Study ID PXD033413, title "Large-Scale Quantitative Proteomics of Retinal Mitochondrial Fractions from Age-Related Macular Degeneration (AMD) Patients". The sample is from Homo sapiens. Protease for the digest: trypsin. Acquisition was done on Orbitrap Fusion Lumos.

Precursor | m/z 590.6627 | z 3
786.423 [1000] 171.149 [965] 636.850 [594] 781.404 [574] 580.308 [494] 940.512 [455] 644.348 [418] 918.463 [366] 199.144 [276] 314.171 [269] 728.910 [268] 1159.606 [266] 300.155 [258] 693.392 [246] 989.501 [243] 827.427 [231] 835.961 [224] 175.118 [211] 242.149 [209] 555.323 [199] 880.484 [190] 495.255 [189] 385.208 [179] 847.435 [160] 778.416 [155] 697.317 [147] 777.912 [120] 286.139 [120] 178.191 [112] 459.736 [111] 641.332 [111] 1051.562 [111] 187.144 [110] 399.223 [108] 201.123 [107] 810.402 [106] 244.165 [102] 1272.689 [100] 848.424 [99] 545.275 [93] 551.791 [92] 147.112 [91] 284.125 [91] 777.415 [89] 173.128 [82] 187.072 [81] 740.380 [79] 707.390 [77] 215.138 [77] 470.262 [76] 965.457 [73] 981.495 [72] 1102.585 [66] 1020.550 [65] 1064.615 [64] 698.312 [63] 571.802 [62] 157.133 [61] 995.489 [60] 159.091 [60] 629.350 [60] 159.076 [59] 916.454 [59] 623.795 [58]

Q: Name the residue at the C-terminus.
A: R = arginine.

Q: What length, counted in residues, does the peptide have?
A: Length: 17 residues.

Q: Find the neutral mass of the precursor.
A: (m/z − 1.00728) × 3 = 1768.966 Da.

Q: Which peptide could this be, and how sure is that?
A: VVDAILGLAHHGNGQLR
ID confidence: confident

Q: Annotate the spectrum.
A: y(15)²⁺ = 786.423, a(2) = 171.149, y(12)²⁺ = 636.850, y(7) = 781.404, y(11)²⁺ = 580.308, y(6) = 644.348, y(8) = 918.463, b(2) = 199.144, b(3) = 314.171, y(14)²⁺ = 728.910, y(11) = 1159.606, int DAI = 300.155, y(13)²⁺ = 693.392, y(9) = 989.501, y(16)²⁺ = 835.961, y(1) = 175.118, int QL = 242.149, y(9)²⁺ = 495.255, b(4) = 385.208, y(15)-NH3²⁺+i = 778.416, y(15)-NH3²⁺ = 777.912, int VDA = 286.139, y(8)²⁺ = 459.736, int VDAI = 399.223, y(12) = 1272.689, y(10)²⁺ = 551.791, y(15)-H2O²⁺ = 777.415, int DA = 187.072, y(10) = 1102.585, int DA-CO = 159.076

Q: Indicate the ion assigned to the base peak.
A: m/z 786.423 is assigned as y(15)²⁺, that is, the last 15 residues (DAILGLAHHGNGQLR), charge 2+.

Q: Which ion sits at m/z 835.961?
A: Ion y(16)²⁺ is the peak at m/z 835.961: the last 16 residues (VDAILGLAHHGNGQLR), charge 2+.

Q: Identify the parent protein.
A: Probable cysteine--tRNA ligase, mitochondrial (CARS2, Q9HA77), residues 419 to 435.